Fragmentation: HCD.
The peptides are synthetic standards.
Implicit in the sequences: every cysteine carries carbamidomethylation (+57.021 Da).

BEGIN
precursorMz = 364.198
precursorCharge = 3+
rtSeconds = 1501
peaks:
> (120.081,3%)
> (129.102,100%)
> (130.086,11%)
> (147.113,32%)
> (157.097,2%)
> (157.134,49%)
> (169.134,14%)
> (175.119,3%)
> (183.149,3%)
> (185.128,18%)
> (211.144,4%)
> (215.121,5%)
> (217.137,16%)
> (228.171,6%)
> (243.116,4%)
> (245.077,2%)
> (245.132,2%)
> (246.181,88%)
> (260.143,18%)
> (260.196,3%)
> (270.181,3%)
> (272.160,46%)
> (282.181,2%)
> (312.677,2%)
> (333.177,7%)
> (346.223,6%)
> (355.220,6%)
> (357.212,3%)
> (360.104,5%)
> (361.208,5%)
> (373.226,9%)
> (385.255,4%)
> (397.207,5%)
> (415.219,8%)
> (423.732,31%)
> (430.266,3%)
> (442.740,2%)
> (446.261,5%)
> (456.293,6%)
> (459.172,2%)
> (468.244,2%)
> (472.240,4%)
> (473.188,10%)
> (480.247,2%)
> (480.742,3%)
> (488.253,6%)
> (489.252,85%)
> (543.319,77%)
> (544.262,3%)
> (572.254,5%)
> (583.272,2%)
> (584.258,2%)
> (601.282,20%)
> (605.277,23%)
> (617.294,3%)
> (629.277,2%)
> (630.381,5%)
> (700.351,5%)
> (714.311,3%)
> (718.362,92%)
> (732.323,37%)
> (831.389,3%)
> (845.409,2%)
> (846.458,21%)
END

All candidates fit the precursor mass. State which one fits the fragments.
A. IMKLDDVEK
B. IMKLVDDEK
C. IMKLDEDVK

IMKLDEDVK, choice C. The b and y ions that match come to 8 for A, 8 for B and 11 for C.

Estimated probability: 99%
Ion assignments: 147.113 y1, 246.181 y2, 361.208 y3, 605.277 y5, 718.362 y6, 846.458 y7, 423.732 y7++, 489.252 y8++, 245.132 b2, 373.226 b3, 845.409 b7, 129.102 y1-H2O, 130.086 y1-NH3, 228.171 y2-H2O, 472.240 y4-H2O, 700.351 y6-H2O, 415.219 y7-NH3++, 480.247 y8-H2O++, 480.742 y8-NH3++, 355.220 b3-H2O, 217.137 a2, 245.077 internal-DE, 260.143 internal-MK, 357.212 internal-KLD, 360.104 internal-DED, 459.172 internal-DEDV, 473.188 internal-LDED, 488.253 internal-MKLD